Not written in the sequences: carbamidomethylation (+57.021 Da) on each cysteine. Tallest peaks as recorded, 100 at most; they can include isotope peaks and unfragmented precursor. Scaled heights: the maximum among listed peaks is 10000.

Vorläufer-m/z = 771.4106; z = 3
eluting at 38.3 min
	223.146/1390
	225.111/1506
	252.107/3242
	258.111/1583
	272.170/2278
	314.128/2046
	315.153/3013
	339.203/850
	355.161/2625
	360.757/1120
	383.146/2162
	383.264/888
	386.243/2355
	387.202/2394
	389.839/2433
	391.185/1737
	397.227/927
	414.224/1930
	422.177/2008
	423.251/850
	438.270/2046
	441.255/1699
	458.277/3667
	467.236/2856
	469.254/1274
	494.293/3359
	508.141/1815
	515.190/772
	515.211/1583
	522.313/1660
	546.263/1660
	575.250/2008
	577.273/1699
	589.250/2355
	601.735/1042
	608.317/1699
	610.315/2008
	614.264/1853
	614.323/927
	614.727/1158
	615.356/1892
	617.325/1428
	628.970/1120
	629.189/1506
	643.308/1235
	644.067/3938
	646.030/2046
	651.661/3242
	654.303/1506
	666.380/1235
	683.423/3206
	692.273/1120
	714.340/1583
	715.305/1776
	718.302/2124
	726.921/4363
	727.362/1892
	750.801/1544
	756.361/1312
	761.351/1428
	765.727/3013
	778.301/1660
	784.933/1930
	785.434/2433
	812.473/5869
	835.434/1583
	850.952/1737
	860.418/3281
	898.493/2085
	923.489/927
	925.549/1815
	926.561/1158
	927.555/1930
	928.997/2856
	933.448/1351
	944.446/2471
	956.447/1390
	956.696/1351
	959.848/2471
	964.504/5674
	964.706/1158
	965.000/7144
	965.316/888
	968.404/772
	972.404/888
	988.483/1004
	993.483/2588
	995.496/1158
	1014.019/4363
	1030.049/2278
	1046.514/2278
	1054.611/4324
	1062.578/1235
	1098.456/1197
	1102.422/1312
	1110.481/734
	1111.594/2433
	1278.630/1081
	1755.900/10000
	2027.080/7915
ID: VSVVATGMDGASIAQIEPKPVSR (very likely)
Modified residues: none; Molecular formula: C99H170N28O33S; Explained intensity: 31%; Bond coverage: 10 of 22; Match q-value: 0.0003; From protein: Cell division protein FtsZ (ftsZ, B8H080); Species: Caulobacter vibrioides; Order not shown by the fragments: V1-V3, G7-D9, G10-A11, S12-Q15, P18-K19, P20-R23
Fragment ions: 438.27 -> b5-H2O, 441.26 -> y4-NH3, 458.28 -> y4, 683.42 -> y6, 726.92 -> y14^2, 765.73 -> prec-NH3^3, 812.47 -> y7, 860.42 -> b9, 925.55 -> y8, 929.00 -> y18^2, 964.50 -> y19^2, 965.00 -> y19^2 M+1, 988.48 -> b11, 1014.02 -> y20^2, 1755.90 -> y17, 2027.08 -> y20

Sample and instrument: Species: Caulobacter vibrioides NA1000. Experimental condition: strain: NA1000; medium: PYE. Protein cleavage by trypsin. Instrument used: timsTOF Pro.